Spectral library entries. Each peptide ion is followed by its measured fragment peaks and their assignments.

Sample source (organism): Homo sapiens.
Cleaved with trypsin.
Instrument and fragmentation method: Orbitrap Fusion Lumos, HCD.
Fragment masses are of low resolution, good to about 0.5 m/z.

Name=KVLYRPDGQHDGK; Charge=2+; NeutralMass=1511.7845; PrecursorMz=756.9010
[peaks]
(129.2,13) <y1-H2O+>
(138.0,5)
(168.1,5)
(175.2,7)
(186.1,8) <y2-H2O+>
(204.1,13) <y2+>
(221.1,7)
(272.2,5)
(319.2,11) <y3+>
(456.3,5) <y4+>
(557.3,5)
(574.0,6)
(574.9,5)
(582.3,6)
(583.2,5)
(586.4,5)
(589.4,6)
(606.3,6)
(611.4,8)
(615.5,5)
(627.3,5)
(628.4,7)
(629.4,10)
(640.4,5)
(641.4,10) <y6+>
(643.1,8)
(644.0,5)
(655.4,20) <b11++>
(658.4,100)
(659.5,38)
(660.5,9)
(663.1,7)
(667.8,14)
(671.4,5)
(675.4,5)
(676.5,8)
(677.2,9)
(684.0,13) <b12++ or y12-H2O++>
(689.9,8)
(692.7,11)
(693.4,8)
(696.3,5)
(697.5,11)
(698.9,26)
(699.9,6)
(707.2,5)
(709.0,6)
(711.2,6)
(720.3,5)
(725.4,5)
(726.6,5)
(728.3,7)
(729.4,9)
(731.9,5)
(738.5,16)
(739.4,17) <b6-H2O+ or y7-NH3+>
(740.3,10)
(747.2,9)
(748.1,47) <p-H2O++>
(749.0,22)
(872.5,12) <b7+>
(873.5,6) <b7+ iso1>
(1194.7,6) <b10+>
(1309.6,5)
Match confidence: firm

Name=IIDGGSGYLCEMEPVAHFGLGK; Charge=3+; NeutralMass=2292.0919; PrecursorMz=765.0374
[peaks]
(120.2,24) <F immonium>
(129.1,37) <y1-H2O+>
(136.1,14) <Y immonium>
(147.1,12) <y1+>
(199.2,100) <a2+>
(200.2,15)
(201.1,15)
(210.1,15)
(211.1,13)
(219.1,13)
(227.2,31) <b2+>
(229.2,12)
(233.1,16)
(261.2,12) <y5++>
(342.2,17) <b3+>
(374.3,16) <y4+>
(392.1,13)
(439.3,13)
(455.2,15)
(456.2,27) <b5+>
(463.3,16) <y9++>
(519.2,13)
(521.4,21) <y5+>
(522.4,15)
(537.1,12)
(538.2,17)
(539.2,30)
(574.2,11)
(575.4,11)
(591.3,23)
(602.2,16)
(615.5,13)
(618.4,16)
(619.3,29)
(650.1,11)
(658.4,23) <y6+>
(662.2,14)
(668.4,12)
(678.3,12)
(729.5,24) <y7+>
(730.3,17)
(730.9,13)
(739.4,13)
(747.4,27)
(748.4,40)
(822.5,13)
(866.2,11)
(874.5,15)
(880.5,13)
(925.5,62) <y9+>
(926.5,33) <y9+ iso1>
(976.6,17) <y19++>
(1025.1,13) <y20-H2O++>
(1033.8,19)
(1034.7,34)
(1035.6,16)
(1054.6,11) <y10+>
(1055.5,12)
(1090.8,13) <y21++>
(1158.8,14)
(1185.6,16) <y11+>
(1186.6,13) <y11+ iso1>
(1417.7,24) <y13+>
(1418.7,17) <y13+ iso1>
Match confidence: firm

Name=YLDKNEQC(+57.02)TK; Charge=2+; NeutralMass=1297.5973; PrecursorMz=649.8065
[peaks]
(129.2,36) <y1-H2O+>
(130.1,24)
(136.1,71)
(147.1,27) <y1+>
(244.2,34)
(249.2,100) <a2+>
(258.2,24)
(277.1,29) <b2+>
(348.2,25)
(414.9,32)
(443.6,23)
(446.0,25)
(454.3,41) <y7++>
(468.8,26)
(490.1,23)
(496.5,23)
(500.5,23)
(502.3,27) <b4-H2O+>
(511.9,95) <y8++>
(521.3,23)
(526.8,22)
(534.5,23)
(535.4,23)
(536.3,45) <y4+>
(537.3,37)
(543.4,77)
(551.5,52)
(552.3,41)
(553.8,28)
(556.6,28)
(568.2,42)
(569.1,25)
(572.4,22)
(574.4,27)
(575.9,23)
(577.9,30)
(582.1,39)
(583.2,31)
(588.9,26)
(591.4,47)
(592.3,32)
(595.2,27)
(599.4,23)
(600.3,82)
(601.2,42)
(605.2,23)
(609.9,27)
(617.9,23)
(621.3,53)
(630.4,39)
(631.4,66)
(632.3,83)
(633.2,25)
(638.3,33)
(640.4,27)
(641.4,52)
(642.4,23)
(644.5,64)
(665.4,38) <y5+>
(779.5,62) <y6+>
(810.6,27)
(907.4,22) <y7+>
(1022.5,98) <y8+>
(1023.5,65) <y8+ iso1>
Match confidence: firm